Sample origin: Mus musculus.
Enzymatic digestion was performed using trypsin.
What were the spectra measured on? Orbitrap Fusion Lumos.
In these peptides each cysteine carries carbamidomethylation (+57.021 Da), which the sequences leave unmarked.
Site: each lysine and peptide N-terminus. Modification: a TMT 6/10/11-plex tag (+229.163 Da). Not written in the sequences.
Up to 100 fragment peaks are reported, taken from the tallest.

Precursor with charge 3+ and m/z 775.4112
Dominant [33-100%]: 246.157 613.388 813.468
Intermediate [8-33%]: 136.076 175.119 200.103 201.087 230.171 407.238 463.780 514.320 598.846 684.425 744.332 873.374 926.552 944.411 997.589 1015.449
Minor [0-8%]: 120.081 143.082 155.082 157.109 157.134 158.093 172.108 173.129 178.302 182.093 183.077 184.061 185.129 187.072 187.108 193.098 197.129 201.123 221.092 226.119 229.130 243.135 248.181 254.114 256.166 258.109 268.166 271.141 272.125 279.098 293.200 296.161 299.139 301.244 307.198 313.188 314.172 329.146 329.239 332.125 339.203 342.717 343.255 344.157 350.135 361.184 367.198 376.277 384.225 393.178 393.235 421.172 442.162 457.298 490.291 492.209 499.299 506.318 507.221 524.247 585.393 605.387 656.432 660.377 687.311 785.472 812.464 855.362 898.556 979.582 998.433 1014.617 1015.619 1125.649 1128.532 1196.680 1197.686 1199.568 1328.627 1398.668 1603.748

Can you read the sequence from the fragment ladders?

The precursor is at m/z 775.4112, its charge is 3+, and its neutral mass is 2323.212 Da.

Stepping through the y ions from the C-terminus, beginning from water plus a proton (19.018):
y1 175.119: +156.101 = R
y2 246.157: +71.038 = A
y3 361.184: +115.027 = D
y4 524.247: +163.063 = Y
y5 687.311: +163.064 = Y
y6 744.332: +57.021 = G
y7 873.374: +129.042 = E
y8 944.411: +71.037 = A
y9 1015.449: +71.038 = A
y10 1128.532: +113.083 = L/I
y11 1199.568: +71.036 = A
y13 1398.668: +199.100 = a gap, perhaps A + Q
From the last y ion to the whole peptide (MH+): 925.55 = a gap, not read here

b series read N-terminus first; origin at a proton (1.007):
b1 329.239: +328.232 = V with the terminal +229.16
b2 457.298: +128.059 = Q
b3 514.320: +57.022 = G
b4 613.388: +99.068 = V
b5 684.425: +71.037 = A
b6 813.468: +129.043 = E
b7 926.552: +113.084 = L/I
b8 997.589: +71.037 = A
b9 1125.649: +128.060 = Q
b10 1196.680: +71.031 = A

VQGVAELAQALAAEGYYDAR, calculated mass 2323.201 Da, is the peptide that was matched. These steps cannot tell L from I.

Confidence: 0.99
Labelled peaks: 136.076 (immonium Y), 143.082 (internal AA), 157.109 (y1-H2O), 157.134 (internal LA-CO), 158.093 (y1-NH3), 172.108 (internal AQ-CO), 175.119 (y1), 183.077 (internal AE-H2O), 185.129 (internal LA), 187.072 (internal EG), 193.098 (internal GY-CO), 200.103 (internal AQ), 201.087 (internal AE), 221.092 (internal GY), 229.130 (y2-NH3), 230.171 (cleaved tag), 243.135 (internal EL), 246.157 (y2), 254.114 (y4-NH3++), 256.166 (internal ALA), 258.109 (internal AEG), 271.141 (internal AQA), 272.125 (internal AAE), 279.098 (internal YD), 296.161 (internal AEL-H2O), 301.244 (a1), 313.188 (internal LAQ), 314.172 (internal AEL), 329.146 (internal AAEG), 329.239 (b1), 332.125 (internal EGY-H2O), 344.157 (y5++), 350.135 (internal EGY), 361.184 (y3), 384.225 (internal LAQA), 421.172 (internal AEGY), 442.162 (internal YYD), 457.298 (b2), 507.221 (y4-NH3), 514.320 (b3), 524.247 (y4), 585.393 (a4), 613.388 (b4), 656.432 (a5), 684.425 (b5), 687.311 (y5), 744.332 (y6), 785.472 (a6), 813.468 (b6), 855.362 (y7-H2O), 873.374 (y7), 898.556 (a7), 926.552 (b7), 944.411 (y8), 979.582 (b8-H2O), 997.589 (b8), 1015.449 (y9), 1125.649 (b9), 1128.532 (y10), 1196.680 (b10), 1197.686 (b10 isotope), 1199.568 (y11), 1398.668 (y13)